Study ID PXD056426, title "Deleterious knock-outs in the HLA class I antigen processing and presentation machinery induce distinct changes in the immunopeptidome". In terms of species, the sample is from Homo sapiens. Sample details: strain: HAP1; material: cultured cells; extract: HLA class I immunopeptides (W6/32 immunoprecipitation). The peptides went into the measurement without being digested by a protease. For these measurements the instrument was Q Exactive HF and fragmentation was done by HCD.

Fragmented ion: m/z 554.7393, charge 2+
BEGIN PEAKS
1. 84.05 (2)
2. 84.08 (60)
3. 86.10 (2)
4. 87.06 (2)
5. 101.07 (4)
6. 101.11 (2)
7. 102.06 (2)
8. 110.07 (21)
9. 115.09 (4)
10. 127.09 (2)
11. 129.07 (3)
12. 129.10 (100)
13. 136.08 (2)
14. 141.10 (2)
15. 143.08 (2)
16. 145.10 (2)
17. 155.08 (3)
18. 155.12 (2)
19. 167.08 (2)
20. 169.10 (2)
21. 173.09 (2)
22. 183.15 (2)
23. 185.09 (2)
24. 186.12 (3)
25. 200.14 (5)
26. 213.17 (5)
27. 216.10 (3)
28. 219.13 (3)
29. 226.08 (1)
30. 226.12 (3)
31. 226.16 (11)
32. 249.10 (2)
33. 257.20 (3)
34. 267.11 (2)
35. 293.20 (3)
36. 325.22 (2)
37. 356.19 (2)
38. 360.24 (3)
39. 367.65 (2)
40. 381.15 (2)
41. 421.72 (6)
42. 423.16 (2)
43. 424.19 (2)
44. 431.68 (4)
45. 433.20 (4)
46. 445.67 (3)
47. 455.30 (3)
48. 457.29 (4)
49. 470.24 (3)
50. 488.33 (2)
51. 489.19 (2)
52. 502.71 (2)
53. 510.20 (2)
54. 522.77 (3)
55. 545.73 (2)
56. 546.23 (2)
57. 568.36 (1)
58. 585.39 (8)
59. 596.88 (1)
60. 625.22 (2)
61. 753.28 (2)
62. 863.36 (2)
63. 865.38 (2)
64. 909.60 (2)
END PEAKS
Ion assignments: 219.13 [y2]; 356.19 [y3]; 865.38 [y7]; 433.20 [y7^2]; 381.15 [b3]; 510.20 [b4]; 625.22 [b5]; 753.28 [b6]; 445.67 [b7^2]; 489.19 [b8^2]; 424.19 [y7-H2O^2]; 226.08 [b2-H2O]; 87.06 [a1]; 216.10 [a2]; 545.73 [precursor-H2O^2]; 546.23 [precursor-NH3^2]; 84.05 [immonium E-H2O]; 86.10 [immonium L/I]; 101.07 [immonium Q]; 102.06 [immonium E]; 110.07 [immonium H]
Leading candidate: NEHEDQHSL
Estimated probability: 99%
Elemental formula: C44H65N15O19; Error: +5.3 ppm; Intensity explained: 19%; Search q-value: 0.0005; Measured neutral mass: 1107.464 Da; Order not shown by the fragments: N1-E2